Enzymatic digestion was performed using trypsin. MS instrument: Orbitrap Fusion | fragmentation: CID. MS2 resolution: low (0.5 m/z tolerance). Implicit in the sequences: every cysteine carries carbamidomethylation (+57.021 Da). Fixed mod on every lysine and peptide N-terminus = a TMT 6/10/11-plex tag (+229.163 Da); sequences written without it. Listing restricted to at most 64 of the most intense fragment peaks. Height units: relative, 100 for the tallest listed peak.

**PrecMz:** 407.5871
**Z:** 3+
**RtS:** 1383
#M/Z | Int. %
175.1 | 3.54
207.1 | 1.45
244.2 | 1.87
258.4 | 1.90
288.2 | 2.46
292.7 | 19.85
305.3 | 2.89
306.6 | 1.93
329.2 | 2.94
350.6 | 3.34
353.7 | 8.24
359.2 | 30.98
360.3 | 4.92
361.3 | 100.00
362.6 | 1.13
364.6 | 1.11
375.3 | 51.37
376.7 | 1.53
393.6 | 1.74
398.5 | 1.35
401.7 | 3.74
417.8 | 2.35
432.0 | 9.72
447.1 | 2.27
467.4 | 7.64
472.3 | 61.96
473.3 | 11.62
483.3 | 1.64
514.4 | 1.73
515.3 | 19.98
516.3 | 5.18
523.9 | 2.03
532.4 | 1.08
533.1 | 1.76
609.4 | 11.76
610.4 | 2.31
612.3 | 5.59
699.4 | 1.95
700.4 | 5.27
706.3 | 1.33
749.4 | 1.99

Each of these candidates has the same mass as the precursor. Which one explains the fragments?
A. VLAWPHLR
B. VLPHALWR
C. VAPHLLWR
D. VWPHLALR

(D)
Looking at matched b and y ions, we get 7 for A, 5 for B, 6 for C and 17 for D.

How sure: 0.99
Peak identities: y1 175.1, y2 288.2, y3 359.2, y4 472.3, y5 609.4, y5^2+ 305.3, y6^2+ 353.7, b1 329.2, b2 515.3, b3 612.3, b4 749.4, b4^2+ 375.3, b5^2+ 432.0, b6^2+ 467.4, b7^2+ 523.9, p-H2O^3+ 401.7, y3 13C 360.3, y4 13C 473.3, b2 13C 516.3, y5 13C 610.4